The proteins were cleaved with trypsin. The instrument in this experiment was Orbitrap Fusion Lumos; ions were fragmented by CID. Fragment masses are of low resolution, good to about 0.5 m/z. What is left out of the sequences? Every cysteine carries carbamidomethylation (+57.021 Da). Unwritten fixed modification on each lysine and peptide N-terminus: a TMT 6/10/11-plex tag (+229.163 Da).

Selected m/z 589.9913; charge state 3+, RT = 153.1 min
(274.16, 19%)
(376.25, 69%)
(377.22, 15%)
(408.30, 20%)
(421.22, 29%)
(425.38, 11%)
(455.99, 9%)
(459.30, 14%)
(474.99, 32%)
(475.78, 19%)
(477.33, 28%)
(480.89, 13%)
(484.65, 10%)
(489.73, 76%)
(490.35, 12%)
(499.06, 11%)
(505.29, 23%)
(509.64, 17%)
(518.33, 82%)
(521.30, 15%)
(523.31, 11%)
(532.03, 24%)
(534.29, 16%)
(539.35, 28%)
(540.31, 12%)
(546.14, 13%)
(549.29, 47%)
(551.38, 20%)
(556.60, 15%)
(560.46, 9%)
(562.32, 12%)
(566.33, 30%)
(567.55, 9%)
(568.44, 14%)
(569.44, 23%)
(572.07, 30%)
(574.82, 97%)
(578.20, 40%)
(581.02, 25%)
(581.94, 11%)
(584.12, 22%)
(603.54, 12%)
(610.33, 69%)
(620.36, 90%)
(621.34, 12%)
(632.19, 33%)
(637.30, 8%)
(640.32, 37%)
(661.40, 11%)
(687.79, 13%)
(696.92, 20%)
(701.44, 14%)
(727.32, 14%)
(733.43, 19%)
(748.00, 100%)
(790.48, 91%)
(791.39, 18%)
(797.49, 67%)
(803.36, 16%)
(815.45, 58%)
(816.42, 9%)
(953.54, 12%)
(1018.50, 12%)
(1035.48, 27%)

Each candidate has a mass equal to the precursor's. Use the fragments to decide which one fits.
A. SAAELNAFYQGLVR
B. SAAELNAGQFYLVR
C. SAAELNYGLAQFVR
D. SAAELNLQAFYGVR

Choose C, SAAELNYGLAQFVR. Matches among the b and y ions: 8 for A, 8 for B, 13 for C and 8 for D.

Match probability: 99%
Labelled peaks:
274.16 y2
421.22 y3
459.30 b3
477.33 y8^2+
480.89 b7-H2O^2+
489.73 b7^2+
518.33 b8^2+
534.29 y9^2+
549.29 y4
574.82 b9^2+
584.12 precursor-H2O^3+
610.33 b10^2+
620.36 y5
621.34 y5 M+1
701.44 b5
733.43 y6
748.00 b12^2+
790.48 y7
791.39 y7 M+1
797.49 b13^2+
815.45 b6
816.42 b6 M+1
953.54 y8
1035.48 b8